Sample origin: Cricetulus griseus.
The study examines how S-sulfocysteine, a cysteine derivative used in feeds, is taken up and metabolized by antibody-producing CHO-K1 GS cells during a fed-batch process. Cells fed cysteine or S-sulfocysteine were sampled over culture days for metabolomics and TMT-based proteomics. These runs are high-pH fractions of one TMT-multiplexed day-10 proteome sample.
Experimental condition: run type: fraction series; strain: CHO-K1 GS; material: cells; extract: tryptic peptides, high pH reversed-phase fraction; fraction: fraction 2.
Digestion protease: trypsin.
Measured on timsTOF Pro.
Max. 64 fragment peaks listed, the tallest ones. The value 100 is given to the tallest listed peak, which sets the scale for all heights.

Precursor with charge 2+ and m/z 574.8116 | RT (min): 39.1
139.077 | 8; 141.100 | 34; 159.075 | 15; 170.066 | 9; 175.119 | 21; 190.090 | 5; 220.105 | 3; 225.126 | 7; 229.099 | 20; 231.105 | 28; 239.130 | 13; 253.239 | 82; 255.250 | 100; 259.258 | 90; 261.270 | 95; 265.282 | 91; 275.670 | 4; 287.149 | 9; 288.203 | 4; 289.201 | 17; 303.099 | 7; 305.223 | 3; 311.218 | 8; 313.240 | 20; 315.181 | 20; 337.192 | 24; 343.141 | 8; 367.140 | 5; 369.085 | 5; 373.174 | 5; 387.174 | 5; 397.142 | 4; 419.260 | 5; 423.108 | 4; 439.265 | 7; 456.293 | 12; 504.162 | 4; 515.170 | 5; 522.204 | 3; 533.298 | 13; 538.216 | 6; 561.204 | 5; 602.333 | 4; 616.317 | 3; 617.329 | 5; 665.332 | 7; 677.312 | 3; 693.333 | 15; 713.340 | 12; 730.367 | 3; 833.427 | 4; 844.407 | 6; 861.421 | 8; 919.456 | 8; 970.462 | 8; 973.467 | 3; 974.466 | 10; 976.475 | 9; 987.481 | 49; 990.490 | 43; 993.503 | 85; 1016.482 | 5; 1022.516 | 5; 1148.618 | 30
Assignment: (+304.21)-NNC(+57.02)PALR
Conf.: 50%
Matched peaks:
139.077 | 8 ?; 141.100 | 34 ?; 159.075 | 15 ?; 170.066 | 9 ?; 175.119 | 21 y1; 190.090 | 5 ?; 220.105 | 3 ?; 225.126 | 7 ?; 229.099 | 20 ?; 231.105 | 28 ?; 239.130 | 13 ?; 253.239 | 82 ?; 255.250 | 100 ?; 259.258 | 90 ?; 261.270 | 95 ?; 265.282 | 91 ?; 275.670 | 4 ?; 287.149 | 9 ?; 288.203 | 4 y2; 289.201 | 17 ?; 303.099 | 7 ?; 305.223 | 3 ?; 311.218 | 8 ?; 313.240 | 20 ?; 315.181 | 20 ?; 337.192 | 24 ?; 343.141 | 8 ?; 367.140 | 5 ?; 369.085 | 5 ?; 373.174 | 5 ?; 387.174 | 5 ?; 397.142 | 4 ?; 419.260 | 5 b1; 423.108 | 4 ?; 439.265 | 7 y4-NH3; 456.293 | 12 y4; 504.162 | 4 ?; 515.170 | 5 ?; 522.204 | 3 ?; 533.298 | 13 b2; 538.216 | 6 ?; 561.204 | 5 ?; 602.333 | 4 ?; 616.317 | 3 ?; 617.329 | 5 ?; 665.332 | 7 a3; 677.312 | 3 ?; 693.333 | 15 b3; 713.340 | 12 y6-NH3; 730.367 | 3 y6; 833.427 | 4 a5; 844.407 | 6 ?; 861.421 | 8 b5; 919.456 | 8 ?; 970.462 | 8 ?; 973.467 | 3 ?; 974.466 | 10 ?; 976.475 | 9 ?; 987.481 | 49 ?; 990.490 | 43 ?; 993.503 | 85 ?; 1016.482 | 5 ?; 1022.516 | 5 ?; 1148.618 | 30 p